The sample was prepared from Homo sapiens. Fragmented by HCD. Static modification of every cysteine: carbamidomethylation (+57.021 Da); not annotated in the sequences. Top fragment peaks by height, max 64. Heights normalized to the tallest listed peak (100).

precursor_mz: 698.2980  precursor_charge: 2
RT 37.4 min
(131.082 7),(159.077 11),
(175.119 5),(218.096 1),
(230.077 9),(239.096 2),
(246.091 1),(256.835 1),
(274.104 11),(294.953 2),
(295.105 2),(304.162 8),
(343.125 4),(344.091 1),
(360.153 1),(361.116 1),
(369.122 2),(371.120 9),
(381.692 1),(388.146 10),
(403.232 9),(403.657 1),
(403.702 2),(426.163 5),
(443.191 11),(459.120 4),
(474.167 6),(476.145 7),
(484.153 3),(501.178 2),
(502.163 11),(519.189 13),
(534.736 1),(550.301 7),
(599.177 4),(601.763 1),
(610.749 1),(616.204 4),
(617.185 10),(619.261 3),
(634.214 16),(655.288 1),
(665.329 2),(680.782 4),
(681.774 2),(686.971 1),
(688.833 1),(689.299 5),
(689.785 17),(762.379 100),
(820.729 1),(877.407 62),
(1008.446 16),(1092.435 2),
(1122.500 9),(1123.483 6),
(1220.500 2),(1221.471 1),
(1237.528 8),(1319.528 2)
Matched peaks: y1 +R at 175.119; y2 +E at 304.162; y3 +V at 403.232; y4 +F at 550.301; y5 +D at 665.329; y6 +P at 762.379; y6²⁺ at 381.692; y7 +D at 877.407; y8 +M at 1008.446; y9 +N at 1122.500; y10 +D at 1237.528; y10²⁺ at 619.261; b2 +SA at 159.077; b3 +D at 274.104; b4 +N at 388.146; b5 +M at 519.189; b6 +D at 634.214; b10 at 1092.435; b11 +E at 1221.471; y10-NH3 at 1220.500; y10-NH3²⁺ at 610.749; b4-NH3 at 371.120; b5-H2O at 501.178; b5-NH3 at 502.163; b6-H2O at 616.204; b6-NH3 at 617.185; a2 at 131.082; a4 at 360.153; prec-H2O²⁺ at 689.299; prec-NH3²⁺ at 689.785; NM-CO internal at 218.096; DN internal at 230.077; NM internal at 246.091; DNM internal at 361.116; DNMD internal at 476.145
What it could be:
- SADNMDPDFVER, 0.99
Mods: none | Chemical formula: C57H86N16O23S | Error: +3.0 ppm | Explained intensity: 85% | From protein: Sorting nexin-4 (SNX4, O95219) | Protein positions: 142-153 | Taxon: Homo sapiens